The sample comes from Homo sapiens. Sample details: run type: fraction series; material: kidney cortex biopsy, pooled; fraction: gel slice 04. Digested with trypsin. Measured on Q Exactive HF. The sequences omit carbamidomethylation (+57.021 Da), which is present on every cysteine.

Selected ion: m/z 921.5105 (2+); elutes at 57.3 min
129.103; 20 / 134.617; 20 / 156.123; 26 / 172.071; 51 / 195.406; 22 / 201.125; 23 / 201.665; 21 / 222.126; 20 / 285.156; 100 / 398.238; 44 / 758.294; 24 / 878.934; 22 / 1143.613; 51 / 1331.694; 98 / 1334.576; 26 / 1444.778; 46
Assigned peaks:
mz,ion
1143.613,y9
1331.694,y11 +ST
1444.778,y12 +I
172.071,b2 +GN
285.156,b3 +I
398.238,b4 +I
201.125,internal-IS
Peptide call: GNIIISTPEKWDILSR (high)
PTMs: none; Formula: C83H136N22O25; Monoisotopic mass: 1841.0047 Da; Share of listed intensity explained: 67%; Bond coverage: 5 of 15; Protein: U5 small nuclear ribonucleoprotein 200 kDa helicase (SNRNP200, O75643); Taxon: Homo sapiens; Measured neutral mass: 1841.006 Da; Order taken from the database: G1-N2, S6-T7, P8-R16